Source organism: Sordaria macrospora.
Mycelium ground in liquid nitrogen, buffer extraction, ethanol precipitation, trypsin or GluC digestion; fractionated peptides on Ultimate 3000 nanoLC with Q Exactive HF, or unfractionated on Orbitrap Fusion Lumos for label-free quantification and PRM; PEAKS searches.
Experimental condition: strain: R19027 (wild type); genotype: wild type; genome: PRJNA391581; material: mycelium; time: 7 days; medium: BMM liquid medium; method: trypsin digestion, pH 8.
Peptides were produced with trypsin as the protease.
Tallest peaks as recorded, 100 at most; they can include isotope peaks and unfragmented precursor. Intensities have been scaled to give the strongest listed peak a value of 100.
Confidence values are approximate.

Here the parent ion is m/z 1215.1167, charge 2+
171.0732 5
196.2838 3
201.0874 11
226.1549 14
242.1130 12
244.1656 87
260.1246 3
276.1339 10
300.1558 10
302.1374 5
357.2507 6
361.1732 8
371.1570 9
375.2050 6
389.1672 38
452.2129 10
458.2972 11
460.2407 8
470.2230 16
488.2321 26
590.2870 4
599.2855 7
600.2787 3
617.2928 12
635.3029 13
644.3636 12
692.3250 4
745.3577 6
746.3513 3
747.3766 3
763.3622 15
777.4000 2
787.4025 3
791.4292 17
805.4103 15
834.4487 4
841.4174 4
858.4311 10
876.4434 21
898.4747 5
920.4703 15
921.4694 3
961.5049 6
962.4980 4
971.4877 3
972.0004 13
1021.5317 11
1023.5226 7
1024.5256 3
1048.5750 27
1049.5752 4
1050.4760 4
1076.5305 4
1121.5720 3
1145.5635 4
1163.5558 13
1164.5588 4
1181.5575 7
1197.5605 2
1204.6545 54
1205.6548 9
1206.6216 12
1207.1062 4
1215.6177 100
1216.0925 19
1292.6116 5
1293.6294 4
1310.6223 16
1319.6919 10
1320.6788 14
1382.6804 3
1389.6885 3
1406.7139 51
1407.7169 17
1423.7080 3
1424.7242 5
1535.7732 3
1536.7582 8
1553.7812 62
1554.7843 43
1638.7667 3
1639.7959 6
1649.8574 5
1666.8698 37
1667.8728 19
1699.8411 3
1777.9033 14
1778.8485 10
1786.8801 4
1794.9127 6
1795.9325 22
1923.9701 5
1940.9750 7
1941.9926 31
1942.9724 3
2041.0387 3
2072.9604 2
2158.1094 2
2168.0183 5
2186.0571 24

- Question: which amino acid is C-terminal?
  Lysine [K].

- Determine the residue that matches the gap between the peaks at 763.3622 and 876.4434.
  The gap is 113.0812, which matches leucine or isoleucine (L/I), residue mass 113.0841.

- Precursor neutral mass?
  2428.219 Da. Working: subtract the proton mass 1.00728 from the m/z, then multiply by 2.

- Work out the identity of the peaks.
  y2 +PK 244.17 | y3 +L 357.25 | y4 +T 458.30 | y6 +GE 644.36 | y7 +F 791.43 | y8 +E 920.47 | y9 +K 1048.58 | y11 +GV 1204.65 | y12 +D 1319.69 | y13 +S 1406.71 | y14 +F 1553.78 | y14^2 777.40 | y15 +L 1666.87 | y16 +Q 1794.91 | y17 +F 1941.99 | y17^2 971.49 | y18 +V 2041.04 | b3 +STA 260.12 | b4 +E 389.17 | b5 +V 488.23 | b6 +F 635.30 | b7 +Q 763.36 | b8 +L 876.44 | b9 +F 1023.52 | b19 2072.96 | b20 +L 2186.06 | y2-H2O 226.15 | y13-NH3 1389.69 | y14-H2O 1535.77 | y14-NH3 1536.76 | y15-NH3 1649.86 | y16-NH3 1777.90 | y17-H2O 1923.97 | b2-H2O 171.07 | b3-H2O 242.11 | b4-H2O 371.16 | b5-H2O 470.22 | b6-H2O 617.29 | b7-H2O 745.36 | b8-H2O 858.43 | b20-H2O 2168.02 | a4 361.17 | a5 460.24 | precursor-NH3^2 1206.62 | int AE 201.09 | int FQ 276.13 | int AEV 300.16 | int VFQ 375.21 | y8 isotope 921.47 | b9 isotope 1024.53 | y9 isotope 1049.58 | y11 isotope 1205.65 | y13 isotope 1407.72 | y14 isotope 1554.78 | y15 isotope 1667.87

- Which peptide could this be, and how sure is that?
  STAEVFQLFSDGVKEFGETLPK [almost certain, 99%]

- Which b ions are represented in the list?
  b3, b4, b5, b6, b7, b8, b9, b19 and b20.

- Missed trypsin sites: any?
  The enzyme failed to cut after K14, giving a count of 1.